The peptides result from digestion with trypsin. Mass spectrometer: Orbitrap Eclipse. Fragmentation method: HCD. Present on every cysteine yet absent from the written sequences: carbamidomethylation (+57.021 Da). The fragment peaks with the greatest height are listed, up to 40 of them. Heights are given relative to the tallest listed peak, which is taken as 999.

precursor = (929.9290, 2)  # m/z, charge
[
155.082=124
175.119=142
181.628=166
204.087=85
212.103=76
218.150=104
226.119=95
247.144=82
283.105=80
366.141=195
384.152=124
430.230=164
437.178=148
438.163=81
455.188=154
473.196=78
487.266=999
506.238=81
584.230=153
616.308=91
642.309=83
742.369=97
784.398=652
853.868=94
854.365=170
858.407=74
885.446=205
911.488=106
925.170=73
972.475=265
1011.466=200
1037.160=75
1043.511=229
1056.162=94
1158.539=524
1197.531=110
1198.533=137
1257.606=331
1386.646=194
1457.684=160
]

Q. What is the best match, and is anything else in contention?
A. ENGTAEVDASTPAEPGWK
Confidence: almost certain

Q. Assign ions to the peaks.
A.
ion	m/z
y4	487.266
y5	616.308
y7	784.398
y8	885.446
y9	972.475
y10	1043.511
y11	1158.539
y12	1257.606
y13	1386.646
y14	1457.684
b5	473.196
b3-H2O	283.105
b4-H2O	384.152
b5-H2O	455.188
b6-H2O	584.230
internal PG	155.082

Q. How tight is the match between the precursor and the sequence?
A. A theoretical m/z of 929.9263 puts the error at +2.9 ppm.

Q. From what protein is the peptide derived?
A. Nuclear-interacting partner of ALK (Zc3hc1, G3GZ63), residues 441 to 458.

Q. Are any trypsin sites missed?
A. It has none.

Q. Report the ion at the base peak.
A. The peak at m/z 487.266 comes from y4, that is, the last 4 residues (PGWK), charge 1+.